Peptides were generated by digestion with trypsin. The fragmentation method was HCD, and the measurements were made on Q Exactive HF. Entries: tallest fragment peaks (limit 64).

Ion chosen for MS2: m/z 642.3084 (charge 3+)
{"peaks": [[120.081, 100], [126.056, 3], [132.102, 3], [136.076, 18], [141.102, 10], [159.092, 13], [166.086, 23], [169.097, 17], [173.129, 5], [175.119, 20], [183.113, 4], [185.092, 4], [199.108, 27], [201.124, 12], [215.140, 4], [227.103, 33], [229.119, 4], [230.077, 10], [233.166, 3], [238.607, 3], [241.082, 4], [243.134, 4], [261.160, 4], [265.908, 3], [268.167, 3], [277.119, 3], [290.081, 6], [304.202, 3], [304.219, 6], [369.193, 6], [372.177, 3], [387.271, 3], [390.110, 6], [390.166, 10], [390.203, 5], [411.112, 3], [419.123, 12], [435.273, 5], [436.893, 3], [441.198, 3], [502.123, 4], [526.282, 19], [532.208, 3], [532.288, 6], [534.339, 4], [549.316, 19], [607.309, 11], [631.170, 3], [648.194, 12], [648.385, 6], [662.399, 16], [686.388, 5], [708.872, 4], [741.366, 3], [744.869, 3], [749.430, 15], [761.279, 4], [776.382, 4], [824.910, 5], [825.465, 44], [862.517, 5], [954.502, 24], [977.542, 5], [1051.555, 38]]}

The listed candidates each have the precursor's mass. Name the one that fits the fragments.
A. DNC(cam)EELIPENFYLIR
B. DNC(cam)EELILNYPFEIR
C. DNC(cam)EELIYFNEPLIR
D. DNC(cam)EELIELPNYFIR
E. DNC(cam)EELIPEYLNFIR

E fits best. Looking at matched b and y ions, we get 9 for A, 7 for B, 7 for C, 8 for D and 12 for E.

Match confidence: 0.99
Fragment annotation: 120.08 immonium F, 136.08 immonium Y, 175.12 y1, 199.11 internal-PE-CO, 215.14 internal-EL-CO, 227.10 internal-PE, 230.08 b2, 233.17 internal-FI-CO, 243.13 internal-EL, 261.16 internal-FI, 290.08 internal-C(cam)E, 372.18 internal-EEL, 390.11 b3, 390.17 internal-PEY, 419.12 internal-C(cam)EE, 435.27 y3, 502.12 b4-NH3, 526.28 y8++, 532.21 internal-C(cam)EEL, 532.29 y4-NH3, 549.32 y4, 631.17 b5-NH3, 648.19 b5, 662.40 y5, 761.28 b6, 825.47 y6, 954.50 y7, 1051.56 y8